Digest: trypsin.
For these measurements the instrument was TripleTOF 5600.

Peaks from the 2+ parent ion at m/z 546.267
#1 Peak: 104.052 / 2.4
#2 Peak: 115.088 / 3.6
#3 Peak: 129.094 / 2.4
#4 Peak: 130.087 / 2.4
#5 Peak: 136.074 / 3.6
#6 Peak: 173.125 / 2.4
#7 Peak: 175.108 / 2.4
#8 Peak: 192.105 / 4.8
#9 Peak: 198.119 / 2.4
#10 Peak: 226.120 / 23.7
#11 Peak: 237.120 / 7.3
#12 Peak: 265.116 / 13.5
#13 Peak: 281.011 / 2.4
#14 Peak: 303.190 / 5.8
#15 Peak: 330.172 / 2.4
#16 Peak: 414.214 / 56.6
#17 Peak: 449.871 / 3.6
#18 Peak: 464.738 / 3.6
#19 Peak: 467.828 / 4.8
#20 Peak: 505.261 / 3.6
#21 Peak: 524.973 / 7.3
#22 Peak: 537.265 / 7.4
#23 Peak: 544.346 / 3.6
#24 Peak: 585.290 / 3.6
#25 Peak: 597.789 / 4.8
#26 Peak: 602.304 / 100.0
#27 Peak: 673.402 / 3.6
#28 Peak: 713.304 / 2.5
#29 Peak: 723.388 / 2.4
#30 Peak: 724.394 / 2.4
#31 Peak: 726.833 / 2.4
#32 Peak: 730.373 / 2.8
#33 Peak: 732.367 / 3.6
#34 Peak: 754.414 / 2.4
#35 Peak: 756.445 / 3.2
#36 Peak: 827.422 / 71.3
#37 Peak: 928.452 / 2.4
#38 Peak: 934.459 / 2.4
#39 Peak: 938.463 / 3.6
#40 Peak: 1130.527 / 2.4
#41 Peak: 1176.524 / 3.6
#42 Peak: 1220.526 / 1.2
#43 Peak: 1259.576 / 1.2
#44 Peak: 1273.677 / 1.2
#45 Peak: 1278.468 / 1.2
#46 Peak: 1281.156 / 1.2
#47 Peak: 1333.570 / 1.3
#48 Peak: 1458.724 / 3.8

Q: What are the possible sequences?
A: YTPQPAMQR
How sure: high
Other candidates: -

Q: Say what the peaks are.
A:
602.304: y5+
827.422: y7+
414.214: y7++
226.120: int(PQ)
265.116: b2+
537.265: precursor-H2O++
237.120: a2+
136.074: imm(Y)
464.738: y8++
505.261: y4+
585.290: y5-NH3+
730.373: y6+
104.052: imm(M)
928.452: y8+

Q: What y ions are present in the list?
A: y4, y5, y6, y7 and y8.

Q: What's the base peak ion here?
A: Peak at m/z 602.304, assigned y5+: the last 5 residues (PAMQR), charge 1+.